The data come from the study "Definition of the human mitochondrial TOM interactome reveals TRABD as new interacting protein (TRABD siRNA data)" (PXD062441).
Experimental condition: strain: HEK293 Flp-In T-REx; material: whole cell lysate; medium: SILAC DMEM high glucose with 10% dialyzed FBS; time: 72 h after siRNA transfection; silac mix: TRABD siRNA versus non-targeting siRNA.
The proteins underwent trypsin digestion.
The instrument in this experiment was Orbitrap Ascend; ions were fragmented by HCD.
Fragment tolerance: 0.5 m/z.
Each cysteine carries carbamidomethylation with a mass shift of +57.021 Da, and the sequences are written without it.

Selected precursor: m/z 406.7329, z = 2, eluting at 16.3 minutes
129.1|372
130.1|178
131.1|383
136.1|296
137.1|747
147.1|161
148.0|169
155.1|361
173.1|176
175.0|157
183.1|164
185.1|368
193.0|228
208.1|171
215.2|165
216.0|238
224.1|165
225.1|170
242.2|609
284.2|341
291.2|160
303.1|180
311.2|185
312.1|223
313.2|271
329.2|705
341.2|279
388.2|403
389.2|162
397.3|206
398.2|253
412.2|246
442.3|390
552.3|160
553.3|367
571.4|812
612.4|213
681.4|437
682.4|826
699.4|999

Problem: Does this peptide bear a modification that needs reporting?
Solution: Yes. Reportable: a heavy SILAC label on K7.

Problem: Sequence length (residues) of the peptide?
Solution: Number of residues: 7.

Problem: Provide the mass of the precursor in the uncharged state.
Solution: Neutral mass: 811.451 Da; formula: (m/z − 1.00728) × 2.

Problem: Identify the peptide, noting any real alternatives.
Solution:
* LQELSSK[+8.0142] 0.99

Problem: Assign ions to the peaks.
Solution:
137.1	y1-18
155.1	y1
224.1	b2-18 or y2-18
225.1	b2-17 or y2-17
242.2	y2 or b2
311.2	y3-18
312.1	y3-17
329.2	y3
442.3	y4
571.4	y5
699.4	y6

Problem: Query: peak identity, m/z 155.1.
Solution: The ion at m/z 155.1 is y1, corresponding to the last residue (K), charge 1+.

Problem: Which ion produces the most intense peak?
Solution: Ion y6 is the peak at m/z 699.4: the last 6 residues (QELSSK), charge 1+.